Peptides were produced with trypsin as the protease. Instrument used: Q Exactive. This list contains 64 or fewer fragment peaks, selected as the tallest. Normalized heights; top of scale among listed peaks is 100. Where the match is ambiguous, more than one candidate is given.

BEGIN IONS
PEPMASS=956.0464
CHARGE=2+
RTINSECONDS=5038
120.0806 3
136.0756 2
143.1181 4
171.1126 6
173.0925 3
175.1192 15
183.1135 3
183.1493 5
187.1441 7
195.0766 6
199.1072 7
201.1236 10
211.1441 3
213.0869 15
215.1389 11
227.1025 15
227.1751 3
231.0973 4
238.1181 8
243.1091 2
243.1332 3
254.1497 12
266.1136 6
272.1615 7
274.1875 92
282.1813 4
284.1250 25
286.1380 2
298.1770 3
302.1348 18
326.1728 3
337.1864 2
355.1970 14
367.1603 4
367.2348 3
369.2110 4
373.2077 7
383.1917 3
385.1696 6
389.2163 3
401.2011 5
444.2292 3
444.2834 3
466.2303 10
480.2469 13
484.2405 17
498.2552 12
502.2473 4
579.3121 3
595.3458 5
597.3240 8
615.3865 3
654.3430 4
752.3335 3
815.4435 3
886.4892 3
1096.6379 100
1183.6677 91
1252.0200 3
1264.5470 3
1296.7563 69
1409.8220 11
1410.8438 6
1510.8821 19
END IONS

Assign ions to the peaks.
internal AV-CO at 143.12, internal AV at 171.11, internal TA at 173.09, y1 at 175.12, internal VT-H2O at 183.11, internal PL-CO at 183.15, internal TI-CO at 187.14, internal VT at 201.12, internal PL at 211.14, b2-H2O at 213.09, internal TI at 215.14, internal IL at 227.18, b2 at 231.10, internal EI at 243.13, internal TAV-H2O at 254.15, internal TAV at 272.16, y2 at 274.19, internal PLA at 282.18, b3-H2O at 284.13, internal LSP at 298.18, b3 at 302.13, internal SPLA at 369.21, a4 at 373.21, b4-H2O at 383.19, y3 at 389.22, b4 at 401.20, b5-H2O at 484.24, b5 at 502.25, internal PLAAEI at 595.35, b6-H2O at 597.32, y5 at 615.39, b8 at 815.44, y8 at 886.49, b11 at 1096.64, y11 at 1183.67, y12 at 1296.76, y13 at 1409.82, y14 at 1510.88

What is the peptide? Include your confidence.
ETAVTILSPLAAEILDVR (0.99)